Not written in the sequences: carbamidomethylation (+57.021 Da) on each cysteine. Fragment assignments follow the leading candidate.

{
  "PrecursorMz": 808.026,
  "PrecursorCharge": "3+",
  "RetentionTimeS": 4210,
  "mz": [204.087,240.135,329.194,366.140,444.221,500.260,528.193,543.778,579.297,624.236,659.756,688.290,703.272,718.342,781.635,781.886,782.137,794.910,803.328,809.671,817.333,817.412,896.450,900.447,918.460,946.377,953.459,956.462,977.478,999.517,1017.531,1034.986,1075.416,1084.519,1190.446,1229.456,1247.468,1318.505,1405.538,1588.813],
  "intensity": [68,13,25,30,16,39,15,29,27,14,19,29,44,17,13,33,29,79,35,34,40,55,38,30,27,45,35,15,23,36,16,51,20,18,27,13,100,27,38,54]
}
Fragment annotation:
- y3 +GPR, 329.194
- y4 +D, 444.221
- y6 +DE, 688.290
- y7 +E, 817.333
- y8 +E, 946.377
- y9 +E, 1075.416
- y10 +D, 1190.446
- y11 +G, 1247.468
- y11^2+, 624.236
- y12 +A, 1318.505
- y12^2+, 659.756
- y13 +S, 1405.538
- y13^2+, 703.272
- y15^2+ +TV, 803.328
- b6, 718.342
- b7 +V, 817.412
- b8 +T, 918.460
- b9 +V, 1017.531
- y11-H2O, 1229.456
- b8-H2O, 900.447
- b9-H2O, 999.517
Ranking: {"EQFIEAVTVSAGDEEEDEDGPR": "confident, 99%"}
Monoisotopic mass: 2421.0456 Da
Backbone bonds with an ion: 13 of 21
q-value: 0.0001
Stretches of unproven order: E1-A6, D17-E18, G20-R22

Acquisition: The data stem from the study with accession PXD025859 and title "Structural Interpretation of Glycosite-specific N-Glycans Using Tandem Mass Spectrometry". The study develops StrucGP, an algorithm for interpreting site-specific N-glycan structures on intact glycopeptides from tandem mass spectra. Intact glycopeptides from mouse brain, Drosophila cells and a mixture of four standard glycoproteins were analysed, using different combinations of desalting and enrichment columns and exoglycosidase digestions (sialidase, fucosidase, hexosaminidase, galactosidase) to validate the structure assignments. Experimental condition: organism: Mus musculus; material: brain; treatment: hexosaminidase. Enzymatic digestion was performed using trypsin. Measured on Orbitrap Fusion Lumos (HCD).